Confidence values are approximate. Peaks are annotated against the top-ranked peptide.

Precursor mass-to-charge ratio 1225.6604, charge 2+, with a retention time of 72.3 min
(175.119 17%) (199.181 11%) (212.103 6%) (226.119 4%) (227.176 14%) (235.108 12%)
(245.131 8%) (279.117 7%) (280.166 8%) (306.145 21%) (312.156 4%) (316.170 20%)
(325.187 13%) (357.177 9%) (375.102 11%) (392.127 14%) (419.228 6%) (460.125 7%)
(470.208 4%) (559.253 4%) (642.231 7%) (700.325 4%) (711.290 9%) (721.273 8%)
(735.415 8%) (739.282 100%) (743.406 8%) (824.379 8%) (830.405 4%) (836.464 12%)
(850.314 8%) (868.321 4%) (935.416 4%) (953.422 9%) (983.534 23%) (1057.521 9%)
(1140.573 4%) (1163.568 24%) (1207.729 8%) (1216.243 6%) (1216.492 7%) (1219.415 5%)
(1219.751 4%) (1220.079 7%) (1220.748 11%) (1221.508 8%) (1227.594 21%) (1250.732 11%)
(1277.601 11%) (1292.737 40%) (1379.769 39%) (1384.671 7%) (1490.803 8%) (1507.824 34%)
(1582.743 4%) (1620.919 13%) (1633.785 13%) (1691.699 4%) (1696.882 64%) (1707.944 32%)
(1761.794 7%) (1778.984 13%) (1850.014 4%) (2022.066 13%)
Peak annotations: {"y1": 175.119, "b2": 245.131, "internal FTG": 306.145, "b3": 316.170, "internal AIGD": 357.177, "y7": 735.415, "b9": 830.405, "y8": 836.464, "y9": 983.534, "b12-H2O": 1140.573, "y12": 1292.737, "y13": 1379.769, "y14-NH3": 1490.803, "y14": 1507.824, "y15": 1620.919, "y16": 1707.944, "y17": 1778.984, "y18": 1850.014, "y20": 2022.066}
Interpretation: LMAIGDAASLQSPLVFTGFGSLVR, near certain, 99%
Modified residues: none
Chemical formula: C111H180N28O32S
Theoretical neutral mass: 2449.3039 Da
Explained intensity: 38%
Cleavages seen: 14 of 23
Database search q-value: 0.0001
Protein match: Sll0147 protein (sll0147, P74454)
Organism: Synechocystis sp.
Measured neutral mass: 2449.306 Da
Order not fixed by the main ion series: L1-M2, G5-D6, P13-V15, G18-V23

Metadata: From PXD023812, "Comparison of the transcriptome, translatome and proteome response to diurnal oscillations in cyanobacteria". The biological material was derived from Synechocystis sp. PCC 6803 substr. GT-I. Conditions of this sample: strain: PCC 6803 substrain GT-I; material: cells; medium: BG-11; setting: turbidostat photobioreactor, artificial day-night light regime, 7% CO2. Proteolysis was carried out with trypsin. Measured on Q Exactive HF (HCD).